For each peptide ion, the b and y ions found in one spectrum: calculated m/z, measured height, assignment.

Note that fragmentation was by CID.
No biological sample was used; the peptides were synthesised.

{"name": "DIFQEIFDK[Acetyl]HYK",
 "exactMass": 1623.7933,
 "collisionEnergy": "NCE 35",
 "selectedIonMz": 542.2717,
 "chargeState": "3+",
 "mz_array": [229.118, 561.285, 625.314, 698.848],
 "intensity_array": [0.06, 0.02, 0.07, 1.00],
 "assignment": ["b2", "y8(2+)", "y9(2+)", "y10(2+)"]}

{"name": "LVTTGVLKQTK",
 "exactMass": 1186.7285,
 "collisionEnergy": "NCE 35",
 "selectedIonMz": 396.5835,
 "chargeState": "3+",
 "mz_array": [213.160, 387.248, 437.771, 488.295, 537.830],
 "intensity_array": [0.23, 0.02, 0.04, 1.00, 0.25],
 "assignment": ["b2", "y7(2+)", "y8(2+)", "y9(2+)", "y10(2+)"]}

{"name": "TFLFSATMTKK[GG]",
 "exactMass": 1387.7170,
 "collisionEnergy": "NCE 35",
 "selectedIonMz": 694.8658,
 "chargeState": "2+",
 "mz_array": [249.123, 261.156, 361.697, 362.207, 389.251, 397.215, 440.731, 490.298, 509.276, 514.266, 564.792, 570.808, 596.308, 621.339, 644.342, 667.345, 722.387, 768.393, 793.424, 880.456, 899.433, 1000.481, 1027.524, 1128.576, 1140.608],
 "intensity_array": [0.24, 0.28, 0.03, 0.40, 0.39, 0.07, 0.07, 0.50, 0.10, 0.27, 0.17, 0.50, 0.23, 0.52, 0.35, 1.00, 0.85, 0.10, 0.45, 0.80, 0.27, 0.14, 0.61, 0.18, 0.17],
 "assignment": ["b2", "y1", "y5(2+)", "b3", "y2", "y6(2+)", "y7(2+)", "y3", "b4", "y8(2+)", "b10(2+)", "y9(2+)", "b5", "y4", "y10(2+)", "b6", "y5", "b7", "y6", "y7", "b8", "b9", "y8", "b10", "y9"]}

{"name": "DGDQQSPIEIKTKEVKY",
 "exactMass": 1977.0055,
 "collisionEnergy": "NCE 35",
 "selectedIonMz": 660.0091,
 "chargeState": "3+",
 "mz_array": [269.647, 288.083, 310.176, 384.219, 409.245, 416.141, 448.266, 504.808, 538.287, 544.200, 569.329, 606.299, 625.871, 631.232, 666.382, 674.398, 717.914, 720.870, 728.285, 767.430, 781.943, 785.391, 834.926, 841.369, 845.972, 895.525, 898.973, 903.486, 931.997, 970.411, 1008.609, 1083.495, 1137.651],
 "intensity_array": [0.07, 0.10, 0.06, 0.02, 0.11, 0.11, 0.05, 0.24, 0.05, 0.12, 0.15, 0.05, 0.04, 0.10, 0.03, 0.30, 1.00, 0.04, 0.03, 0.11, 0.84, 0.25, 0.08, 0.05, 0.29, 0.06, 0.20, 0.14, 0.22, 0.05, 0.05, 0.02, 0.02],
 "assignment": ["y4(2+)", "b3", "y2", "y6(2+)", "y3", "b4", "y7(2+)", "y8(2+)", "y4", "b5", "y9(2+)", "b11(2+)", "y10(2+)", "b6", "y5", "y11(2+)", "y12(2+)", "b13(2+)", "b7", "y6", "y13(2+)", "b14(2+)", "b15(2+)", "b8", "y14(2+)", "y7", "b16(2+)", "y15(2+)", "y16(2+)", "b9", "y8", "b10", "y9"]}

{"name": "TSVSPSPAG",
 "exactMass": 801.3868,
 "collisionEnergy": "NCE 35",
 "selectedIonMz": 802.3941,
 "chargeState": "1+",
 "mz_array": [244.129, 331.161, 375.187, 428.214, 472.240, 515.246, 559.272, 614.314, 656.325, 727.362],
 "intensity_array": [0.25, 0.08, 0.07, 1.00, 0.03, 0.51, 0.31, 0.13, 0.02, 0.31],
 "assignment": ["y3", "y4", "b4", "y5", "b5", "y6", "b6", "y7", "b7", "b8"]}

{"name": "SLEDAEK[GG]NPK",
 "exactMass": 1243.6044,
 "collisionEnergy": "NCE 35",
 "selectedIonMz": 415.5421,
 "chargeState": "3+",
 "mz_array": [147.113, 201.123, 244.166, 300.677, 330.166, 358.208, 365.198, 400.717, 444.209, 445.193, 458.230, 501.230, 516.230, 522.751, 549.757, 579.293, 600.346, 645.273, 729.389, 800.426],
 "intensity_array": [0.01, 0.25, 0.09, 0.06, 0.04, 0.13, 0.03, 0.22, 0.03, 0.22, 0.07, 0.38, 0.06, 1.00, 0.04, 0.05, 0.10, 0.02, 0.01, 0.01],
 "assignment": ["y1", "b2", "y2", "y4(2+)", "b3", "y3", "y5(2+)", "y6(2+)", "b7(2+)", "b4", "y7(2+)", "b8(2+)", "b5", "y8(2+)", "b9(2+)", "y9(2+)", "y4", "b6", "y5", "y6"]}

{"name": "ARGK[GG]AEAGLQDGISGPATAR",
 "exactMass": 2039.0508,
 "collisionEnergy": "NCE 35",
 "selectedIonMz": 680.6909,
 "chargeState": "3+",
 "mz_array": [228.146, 246.156, 258.150, 347.204, 386.719, 399.714, 428.225, 484.767, 515.294, 527.305, 536.773, 548.797, 572.315, 593.315, 598.342, 606.310, 621.826, 634.821, 657.344, 659.347, 691.363, 721.865, 727.385, 734.879, 763.390, 772.431, 798.422, 811.916, 829.453, 847.434, 855.443, 897.958, 906.964, 933.477, 944.480, 968.527, 1072.538, 1096.586],
 "intensity_array": [0.01, 0.02, 0.01, 0.02, 0.01, 0.01, 0.01, 0.12, 0.21, 0.08, 0.05, 0.22, 0.54, 0.02, 0.05, 0.34, 0.02, 0.18, 0.03, 1.00, 0.36, 0.01, 0.12, 0.36, 0.25, 0.10, 0.09, 0.01, 0.20, 0.04, 0.04, 0.08, 0.01, 0.02, 0.21, 0.13, 0.06, 0.02],
 "assignment": ["b2", "y2", "y5(2+)", "y3", "y8(2+)", "b7(2+)", "b8(2+)", "b9(2+)", "y5", "b4", "y11(2+)", "b10(2+)", "y6", "y12(2+)", "b5", "b11(2+)", "y13(2+)", "b12(2+)", "y14(2+)", "y7", "b13(2+)", "y15(2+)", "b6", "b14(2+)", "b15(2+)", "y8", "b7", "b16(2+)", "y9", "b17(2+)", "b8", "b18(2+)", "y18(2+)", "b19(2+)", "y10", "b9", "y11", "b10"]}

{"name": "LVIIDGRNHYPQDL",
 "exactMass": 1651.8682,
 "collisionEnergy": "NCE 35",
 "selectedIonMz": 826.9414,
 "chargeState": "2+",
 "mz_array": [326.244, 441.264, 472.240, 509.793, 521.757, 550.268, 554.355, 591.325, 607.781, 611.376, 635.304, 639.851, 664.323, 703.881, 720.865, 761.394, 767.477, 770.399, 772.362, 881.520, 1018.579, 1099.528, 1181.643, 1214.555, 1327.639, 1440.723],
 "intensity_array": [0.02, 0.02, 0.44, 0.02, 0.03, 0.03, 0.02, 0.04, 0.02, 0.02, 0.15, 0.13, 0.05, 0.10, 0.13, 0.56, 0.03, 0.13, 0.03, 0.03, 0.22, 0.12, 1.00, 0.05, 0.03, 0.01],
 "assignment": ["b3", "b8(2+)", "y4", "b9(2+)", "y8(2+)", "y9(2+)", "b5", "b10(2+)", "y10(2+)", "b6", "y5", "b11(2+)", "y11(2+)", "b12(2+)", "y12(2+)", "b13(2+)", "b7", "y13(2+)", "y6", "b8", "b9", "y9", "b10", "y10", "y11", "y12"]}

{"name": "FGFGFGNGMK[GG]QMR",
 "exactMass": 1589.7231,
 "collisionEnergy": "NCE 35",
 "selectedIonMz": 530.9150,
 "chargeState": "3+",
 "mz_array": [175.119, 205.097, 217.613, 306.159, 338.682, 352.166, 404.202, 409.187, 432.713, 434.218, 489.734, 518.245, 556.255, 579.263, 591.779, 613.277, 620.290, 643.293, 676.356, 693.824, 708.813, 722.335, 727.320, 784.341, 807.396, 864.418, 915.382, 1035.482],
 "intensity_array": [0.09, 0.19, 0.01, 0.03, 0.05, 0.19, 0.05, 0.09, 0.14, 0.13, 0.29, 0.40, 0.39, 0.04, 0.40, 0.05, 0.91, 0.05, 0.15, 0.87, 0.04, 1.00, 0.03, 0.05, 0.03, 0.02, 0.11, 0.02],
 "assignment": ["y1", "b2", "y3(2+)", "y2", "y4(2+)", "b3", "y5(2+)", "b4", "y6(2+)", "y3", "y7(2+)", "y8(2+)", "b5", "b10(2+)", "y9(2+)", "b6", "y10(2+)", "b11(2+)", "y4", "y11(2+)", "b12(2+)", "y12(2+)", "b7", "b8", "y5", "y6", "b9", "y8"]}